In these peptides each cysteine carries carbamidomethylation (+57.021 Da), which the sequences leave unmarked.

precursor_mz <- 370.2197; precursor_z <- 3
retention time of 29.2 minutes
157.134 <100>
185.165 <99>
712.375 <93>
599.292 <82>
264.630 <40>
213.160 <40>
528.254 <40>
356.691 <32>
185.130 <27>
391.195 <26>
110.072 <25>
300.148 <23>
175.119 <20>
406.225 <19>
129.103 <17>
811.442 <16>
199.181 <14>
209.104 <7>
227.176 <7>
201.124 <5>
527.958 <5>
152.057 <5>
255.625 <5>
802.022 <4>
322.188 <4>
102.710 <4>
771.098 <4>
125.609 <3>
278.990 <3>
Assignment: ALIVLAHSER (confident)
Modifications: none
Formula: C49H85N15O14
Bonds covered: 7 of 9
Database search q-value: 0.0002
Source protein: NAD(P)H dehydrogenase [quinone] 1 (NQO1, P15559)
Location: 6-15
Organism: Homo sapiens
Neutral mass: 1107.637 Da
Residues whose order the peaks leave open: A1-L2, S8-E9
What each peak is:
* 157.134 = a2
* 185.165 = internal IV-CO
* 712.375 = y6
* 599.292 = y5
* 264.630 = y4++
* 213.160 = internal IV
* 528.254 = y4
* 356.691 = y6++
* 185.130 = b2
* 391.195 = y3
* 110.072 = imm. H
* 300.148 = y5++
* 175.119 = y1
* 406.225 = y7++
* 811.442 = y7
* 199.181 = internal LI-CO
* 209.104 = internal AH
* 227.176 = internal LI
* 255.625 = y4-H2O++
* 322.188 = internal LAH

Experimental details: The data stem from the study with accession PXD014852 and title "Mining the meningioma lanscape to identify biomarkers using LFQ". Source species: Homo sapiens. Sample details: material: brain tumor tissue; clinical group: meningioma. Cleavage enzyme: trypsin. The fragmentation method was HCD, and the measurements were made on Q Exactive.